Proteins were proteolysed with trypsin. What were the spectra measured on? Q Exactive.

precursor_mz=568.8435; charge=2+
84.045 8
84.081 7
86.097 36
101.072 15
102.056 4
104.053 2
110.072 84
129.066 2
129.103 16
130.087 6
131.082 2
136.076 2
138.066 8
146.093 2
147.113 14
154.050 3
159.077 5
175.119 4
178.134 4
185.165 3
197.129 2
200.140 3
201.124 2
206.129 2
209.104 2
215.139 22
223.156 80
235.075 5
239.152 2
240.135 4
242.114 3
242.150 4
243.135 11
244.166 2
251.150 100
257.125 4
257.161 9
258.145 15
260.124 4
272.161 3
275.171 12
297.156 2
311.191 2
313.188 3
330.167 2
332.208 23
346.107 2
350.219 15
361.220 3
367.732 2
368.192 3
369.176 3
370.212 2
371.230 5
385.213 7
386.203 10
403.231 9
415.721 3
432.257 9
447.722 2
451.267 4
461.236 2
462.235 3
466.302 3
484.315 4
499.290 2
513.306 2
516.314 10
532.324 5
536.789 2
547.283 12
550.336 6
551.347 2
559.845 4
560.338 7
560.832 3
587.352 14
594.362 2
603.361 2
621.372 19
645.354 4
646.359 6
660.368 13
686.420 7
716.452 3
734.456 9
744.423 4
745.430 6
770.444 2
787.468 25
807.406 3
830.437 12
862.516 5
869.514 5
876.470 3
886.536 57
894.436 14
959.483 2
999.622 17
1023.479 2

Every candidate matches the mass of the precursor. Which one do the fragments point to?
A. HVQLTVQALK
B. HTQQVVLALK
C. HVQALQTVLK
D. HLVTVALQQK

Choose D, HLVTVALQQK.

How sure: 0.99
Fragment ions: y1 147.113; y2 275.171; y3 403.231; y4 516.314; y5 587.352; y6 686.420; y7 787.468; y8 886.536; y9 999.622; b2 251.150; b3 350.219; b4 451.267; b5 550.336; b6 621.372; b6²⁺ 311.191; b7 734.456; b7²⁺ 367.732; b8 862.516; y1-H2O 129.103; y1-NH3 130.087; y2-H2O 257.161; y2-NH3 258.145; y3-H2O 385.213; y3-NH3 386.203; y4-NH3 499.290; y7-NH3 770.444; y8-NH3 869.514; b3-H2O 332.208; b5-H2O 532.324; b6-H2O 603.361; b7-H2O 716.452; a2 223.156; internal-VT 201.124; internal-LQ 242.150; internal-QQ 257.125; internal-TVA 272.161; internal-ALQ 313.188; internal-LQQ 370.212; internal-VTVA 371.230; immonium Q-NH3 84.045; immonium K-NH3 84.081; immonium L/I 86.097; immonium Q 101.072; immonium H 110.072; b5 iso1 551.347
Probable second peptide in the scan: LESM[Oxidation]LDASVR, charge 2, m/z 568.78; its peaks: y1 175.119; b2 243.135; b3 330.167; y3 361.220; y4 432.257; y5 547.283; y6 660.368; y7 807.406; y8 894.436; y9 1023.479